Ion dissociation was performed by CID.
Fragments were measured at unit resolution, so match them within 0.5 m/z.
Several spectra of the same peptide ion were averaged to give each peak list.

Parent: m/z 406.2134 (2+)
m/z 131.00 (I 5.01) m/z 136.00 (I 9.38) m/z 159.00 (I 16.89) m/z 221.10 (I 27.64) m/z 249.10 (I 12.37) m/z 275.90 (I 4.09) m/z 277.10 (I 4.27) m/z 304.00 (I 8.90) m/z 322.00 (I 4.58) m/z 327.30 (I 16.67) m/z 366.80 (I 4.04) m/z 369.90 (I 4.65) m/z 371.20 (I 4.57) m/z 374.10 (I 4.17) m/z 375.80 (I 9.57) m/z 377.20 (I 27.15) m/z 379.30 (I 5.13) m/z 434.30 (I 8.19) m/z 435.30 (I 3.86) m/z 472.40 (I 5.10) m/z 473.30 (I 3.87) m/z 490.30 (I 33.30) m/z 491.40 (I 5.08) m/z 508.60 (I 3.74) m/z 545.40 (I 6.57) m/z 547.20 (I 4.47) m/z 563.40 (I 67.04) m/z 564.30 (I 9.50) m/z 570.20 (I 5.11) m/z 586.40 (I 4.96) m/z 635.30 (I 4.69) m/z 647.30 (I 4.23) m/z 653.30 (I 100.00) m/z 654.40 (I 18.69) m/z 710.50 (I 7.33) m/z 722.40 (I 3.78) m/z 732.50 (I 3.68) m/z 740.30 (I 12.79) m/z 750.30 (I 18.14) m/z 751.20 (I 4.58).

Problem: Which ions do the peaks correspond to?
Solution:
377.20,y3 +TEK
490.30,y4 +L
653.30,y5 +Y
327.30,y5^2
740.30,y6 +S
159.00,b2 +AS
322.00,b3 +Y
635.30,y5-H2O
722.40,y6-H2O
304.00,b3-H2O
647.30,b6-H2O
131.00,a2
136.00,immonium Y
491.40,y4 iso1
654.40,y5 iso1

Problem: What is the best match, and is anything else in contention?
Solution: ASYLTEK (99%)

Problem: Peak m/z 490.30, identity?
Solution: Ion: y4. m/z: 490.30. Corresponds to the last 4 residues (LTEK), charge 1+.

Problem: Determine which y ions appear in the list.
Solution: y3, y4, y5 and y6.

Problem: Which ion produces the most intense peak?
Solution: You are looking at y5 at m/z 653.30, which corresponds to the last 5 residues (YLTEK), charge 1+.